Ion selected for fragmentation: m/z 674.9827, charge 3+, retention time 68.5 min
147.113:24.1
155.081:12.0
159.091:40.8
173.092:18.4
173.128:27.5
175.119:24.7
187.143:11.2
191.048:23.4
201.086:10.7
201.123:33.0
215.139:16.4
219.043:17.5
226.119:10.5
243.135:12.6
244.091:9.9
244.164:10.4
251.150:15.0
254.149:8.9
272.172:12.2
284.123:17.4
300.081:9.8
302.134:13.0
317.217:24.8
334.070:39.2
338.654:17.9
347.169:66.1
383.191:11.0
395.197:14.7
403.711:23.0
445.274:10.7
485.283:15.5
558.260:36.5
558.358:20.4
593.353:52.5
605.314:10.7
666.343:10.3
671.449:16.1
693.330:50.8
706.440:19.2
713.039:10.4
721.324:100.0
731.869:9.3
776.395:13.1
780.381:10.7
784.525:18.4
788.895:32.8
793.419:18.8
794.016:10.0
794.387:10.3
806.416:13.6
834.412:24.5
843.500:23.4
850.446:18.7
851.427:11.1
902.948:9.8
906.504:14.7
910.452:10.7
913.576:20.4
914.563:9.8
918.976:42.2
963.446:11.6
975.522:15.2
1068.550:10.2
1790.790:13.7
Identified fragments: 175.12 is y1+, 191.05 is a2+, 219.04 is b2+, 334.07 is b3+, 593.35 is y5+, 706.44 is y6+, 731.87 is y12++, 780.38 is y13-NH3++, 788.90 is y13++, 843.50 is y7+, 902.95 is y15++
Leading candidate: DCDINDDEFLHLPAHLR
Confidence: firm
Modified residues: none | Chemical formula: C87H131N25O29S | Matched intensity: 20% | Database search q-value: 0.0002 | Protein: Mitochondrial import inner membrane translocase subunit Tim29 (TIMM29, Q9BSF4) | Species: Homo sapiens | Precursor neutral mass: 2021.926 Da | Residues whose order the peaks leave open: D1-C2, D6-L10, P13-L16

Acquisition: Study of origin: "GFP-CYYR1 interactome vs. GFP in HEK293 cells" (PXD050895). The sample analysed here came from Homo sapiens. Conditions of this sample: strain: HEK293; material: cell lysate; extract: GFP-Trap affinity pull-down. Proteins were digested with trypsin. The spectra come from Q Exactive HF-X, and fragmentation was by HCD.